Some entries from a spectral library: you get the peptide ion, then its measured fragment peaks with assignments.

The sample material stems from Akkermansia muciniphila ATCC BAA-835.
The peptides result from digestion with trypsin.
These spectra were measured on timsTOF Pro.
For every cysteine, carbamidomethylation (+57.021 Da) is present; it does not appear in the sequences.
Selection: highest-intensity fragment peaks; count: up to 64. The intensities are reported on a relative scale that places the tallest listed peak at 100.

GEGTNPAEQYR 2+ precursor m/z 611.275
* (763.370,100%) "y6"
* (1221.546,44%) "prec"
* (1203.530,29%)
* (877.411,29%) "y7"
* (595.279,20%) "y4"
* (441.171,11%) "b5-H2O"
* (666.319,10%) "y5"
* (1185.513,8%)
* (338.183,8%) "y2"
* (931.468,7%)
* (442.154,6%) "b5-NH3"
* (589.289,5%)
* (273.114,5%)
* (273.122,5%)
* (424.146,5%)
* (1220.631,4%)
* (414.165,4%)
* (301.121,4%)
* (1035.485,4%) "y9"
* (518.239,4%) "y9^2+"
* (427.196,3%)
* (763.338,3%)
* (459.178,3%) "b5"
* (746.344,3%) "y6-NH3"
* (602.252,3%)
* (859.391,3%) "y7-H2O"
* (423.161,3%)
* (1009.457,3%)
* (580.259,3%)
* (589.968,3%)
* (309.118,3%)
* (795.431,3%)
* (581.283,3%)
* (567.236,2%)
* (538.215,2%) "b6-H2O"
* (821.408,2%)
* (240.100,2%)
* (703.339,2%)
* (590.633,2%)
* (217.102,2%)
* (411.218,2%)
* (538.744,2%)
* (345.142,2%) "b4"
* (426.198,2%) "int(PAEQ)"
* (582.769,2%) "y10^2+"
* (583.264,2%)
* (545.627,2%)
* (682.302,2%)
* (274.190,2%)
* (580.287,2%)
* (270.111,2%)
* (526.182,2%)
* (979.458,2%)
* (404.206,2%)
* (400.186,2%)
* (396.147,2%)
* (402.159,2%) "int(EGTN)"
* (473.207,2%)
* (524.766,2%)
* (761.869,2%)
* (474.681,2%)
* (341.683,2%)
* (346.141,2%)
* (564.767,1%)
Reliability: very high

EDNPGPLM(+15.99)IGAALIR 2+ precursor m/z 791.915
* (1224.713,100%) "y12"
* (1582.819,69%) "prec"
* (1564.805,23%)
* (600.381,15%) "y6"
* (1582.675,12%)
* (1546.775,10%)
* (713.465,8%) "y7"
* (513.189,8%) "b5"
* (1070.634,8%) "y10"
* (670.385,6%) "y13^2+ isotope"
* (669.882,4%) "y13^2+"
* (1127.668,4%) "y11"
* (472.321,4%) "y4"
* (495.186,4%) "b5-H2O"
* (1463.750,4%)
* (341.106,4%) "b3-H2O"
* (741.390,3%)
* (401.289,3%) "y3"
* (860.499,3%) "y8"
* (706.304,3%) "b7-NH3"
* (564.332,3%) "y11^2+"
* (653.854,3%)
* (751.896,2%)
* (359.117,2%) "b3"
* (965.442,2%) "b9-H2O"
* (659.307,2%)
* (793.784,2%)
* (1225.724,2%) "y12 isotope"
* (513.254,2%)
* (723.331,2%) "b7"
* (457.702,2%)
* (685.303,2%)
* (794.434,2%)
* (478.227,2%)
* (577.250,2%)
* (733.878,1%)
* (844.495,1%)
* (439.142,1%) "b4-NH3"
* (637.867,1%)
* (360.153,1%)
* (456.173,1%) "b4"
* (457.204,1%)
* (592.222,1%)
* (785.381,1%)
* (668.328,1%)
* (756.865,1%)
* (439.164,1%)
* (604.859,1%)
* (655.285,1%)
* (751.391,1%)
* (569.167,1%)
* (311.143,1%)
* (612.822,1%)
* (721.371,1%)
* (1073.594,1%)
* (457.184,1%)
* (722.396,1%)
* (694.317,1%)
* (700.877,1%)
* (743.855,1%)
* (746.343,1%)
* (300.122,1%)
* (1054.604,1%)
* (577.166,1%)
Reliability: very high